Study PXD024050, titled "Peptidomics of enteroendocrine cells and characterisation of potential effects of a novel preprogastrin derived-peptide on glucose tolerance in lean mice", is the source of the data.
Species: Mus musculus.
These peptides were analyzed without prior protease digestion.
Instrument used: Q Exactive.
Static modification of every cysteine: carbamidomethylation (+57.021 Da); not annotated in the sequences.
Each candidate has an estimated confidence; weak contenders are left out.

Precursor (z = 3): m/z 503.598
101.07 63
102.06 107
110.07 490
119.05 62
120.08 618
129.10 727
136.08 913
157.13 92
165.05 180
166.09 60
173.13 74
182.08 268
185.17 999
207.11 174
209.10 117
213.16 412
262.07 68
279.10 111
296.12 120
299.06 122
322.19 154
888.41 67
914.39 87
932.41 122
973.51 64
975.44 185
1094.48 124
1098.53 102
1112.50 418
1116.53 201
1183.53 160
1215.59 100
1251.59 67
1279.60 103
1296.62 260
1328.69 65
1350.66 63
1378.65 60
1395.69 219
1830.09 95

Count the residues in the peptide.
Number of residues: 13.

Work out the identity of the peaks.
y1 182.08, y2 296.12, y7 888.41, y8 975.44, y9 1112.50, y11 1296.62, y12 1395.69, b2 213.16, y2-NH3 279.10, y11-NH3 1279.60, a2 185.17, internal-AH 209.10, internal-LAH 322.19, E immonium 102.06, H immonium 110.07, F immonium 120.08, Y immonium 136.08

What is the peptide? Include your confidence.
IVLAHSEKTSFNY [near certain]

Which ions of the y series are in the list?
y1, y2, y7, y8, y9, y11 and y12.

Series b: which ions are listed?
b2.

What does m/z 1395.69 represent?
The peak at m/z 1395.69 is assigned to y12, which represents the last 12 residues (VLAHSEKTSFNY), charge 1+.